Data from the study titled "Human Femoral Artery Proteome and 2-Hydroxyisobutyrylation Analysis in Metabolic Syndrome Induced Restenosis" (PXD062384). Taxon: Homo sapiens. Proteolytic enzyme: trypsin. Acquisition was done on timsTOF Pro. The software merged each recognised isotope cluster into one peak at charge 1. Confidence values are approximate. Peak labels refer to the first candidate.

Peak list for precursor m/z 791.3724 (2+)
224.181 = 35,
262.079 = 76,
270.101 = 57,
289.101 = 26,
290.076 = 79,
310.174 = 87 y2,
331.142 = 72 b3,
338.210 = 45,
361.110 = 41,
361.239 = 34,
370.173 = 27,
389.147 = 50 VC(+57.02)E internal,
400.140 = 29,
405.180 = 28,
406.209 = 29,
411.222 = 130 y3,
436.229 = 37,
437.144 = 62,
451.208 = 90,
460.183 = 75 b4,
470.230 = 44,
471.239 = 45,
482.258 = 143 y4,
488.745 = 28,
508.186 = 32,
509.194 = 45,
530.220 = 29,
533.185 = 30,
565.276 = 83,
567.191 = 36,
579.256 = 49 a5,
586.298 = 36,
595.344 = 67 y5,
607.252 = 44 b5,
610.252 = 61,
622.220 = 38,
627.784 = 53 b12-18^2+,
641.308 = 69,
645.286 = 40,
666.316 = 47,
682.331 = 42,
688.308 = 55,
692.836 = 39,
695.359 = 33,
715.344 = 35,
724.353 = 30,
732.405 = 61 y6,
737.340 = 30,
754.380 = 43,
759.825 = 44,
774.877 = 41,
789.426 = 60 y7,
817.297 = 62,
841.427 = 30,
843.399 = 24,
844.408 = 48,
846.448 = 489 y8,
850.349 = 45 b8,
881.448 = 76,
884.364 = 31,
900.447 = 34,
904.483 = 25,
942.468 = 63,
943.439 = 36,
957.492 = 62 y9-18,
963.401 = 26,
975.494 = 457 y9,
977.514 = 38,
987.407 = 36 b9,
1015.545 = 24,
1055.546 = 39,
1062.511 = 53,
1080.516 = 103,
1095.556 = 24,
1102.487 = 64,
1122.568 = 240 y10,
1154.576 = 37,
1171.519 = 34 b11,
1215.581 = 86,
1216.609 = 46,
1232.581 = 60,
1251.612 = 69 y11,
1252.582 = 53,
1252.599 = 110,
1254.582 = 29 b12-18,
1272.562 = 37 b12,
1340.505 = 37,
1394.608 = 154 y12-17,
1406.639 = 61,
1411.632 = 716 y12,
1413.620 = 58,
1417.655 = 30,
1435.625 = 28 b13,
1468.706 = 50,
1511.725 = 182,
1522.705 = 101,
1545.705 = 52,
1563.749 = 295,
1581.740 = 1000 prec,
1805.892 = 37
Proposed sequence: AVC(+57.02)EFEGGHLATYK 0.99
Mods: carbamidomethylation on C3; Cleavages seen: 12 of 13; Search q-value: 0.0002; Source protein: Tumor necrosis factor-inducible gene 6 protein (TNFAIP6, P98066); Protein positions: 56-69; Neutral mass: 1580.730 Da; Order not fixed by the main ion series: A1-V2